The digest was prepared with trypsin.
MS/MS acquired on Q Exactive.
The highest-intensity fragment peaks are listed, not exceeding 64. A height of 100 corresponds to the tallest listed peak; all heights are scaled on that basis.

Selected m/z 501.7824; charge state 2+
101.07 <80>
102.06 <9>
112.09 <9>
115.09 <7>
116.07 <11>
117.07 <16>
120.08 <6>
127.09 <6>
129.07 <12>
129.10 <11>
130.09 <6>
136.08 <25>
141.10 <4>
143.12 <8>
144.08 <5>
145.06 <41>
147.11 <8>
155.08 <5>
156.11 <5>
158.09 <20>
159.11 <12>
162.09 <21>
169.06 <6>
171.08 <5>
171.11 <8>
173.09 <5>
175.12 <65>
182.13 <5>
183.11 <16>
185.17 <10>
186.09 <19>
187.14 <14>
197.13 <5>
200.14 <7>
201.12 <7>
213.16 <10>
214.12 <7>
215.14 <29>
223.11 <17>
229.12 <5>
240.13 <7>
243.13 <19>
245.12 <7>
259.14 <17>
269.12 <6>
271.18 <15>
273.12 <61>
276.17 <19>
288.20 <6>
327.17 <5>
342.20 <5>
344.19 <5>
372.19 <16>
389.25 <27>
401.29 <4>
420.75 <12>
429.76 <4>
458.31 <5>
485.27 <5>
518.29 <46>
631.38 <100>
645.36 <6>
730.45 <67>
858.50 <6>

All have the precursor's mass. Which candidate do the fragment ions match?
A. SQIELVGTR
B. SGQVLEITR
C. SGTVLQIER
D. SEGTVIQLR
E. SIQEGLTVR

Choose B, SGQVLEITR.

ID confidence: 99%
Labelled peaks: y5 = 631.38; Q immonium = 101.07; y6 = 730.45; y1 = 175.12; b3 = 273.12; y4 = 518.29; b2 = 145.06; int IT = 215.14; y3 = 389.25; y1-NH3 = 158.09; int LE = 243.13; y2 = 276.17; int GQ = 186.09; y2-NH3 = 259.14; a2 = 117.07; b4 = 372.19; int IT-CO = 187.14; y7-H2O 2+ = 420.75; int VL-CO = 185.17; int VL = 213.16; R-NH3 immonium = 112.09; E immonium = 102.06; a3 = 245.12; y7 = 858.50; int VLE = 342.20; a4 = 344.19; int IT-H2O = 197.13; b5 = 485.27; y7 2+ = 429.76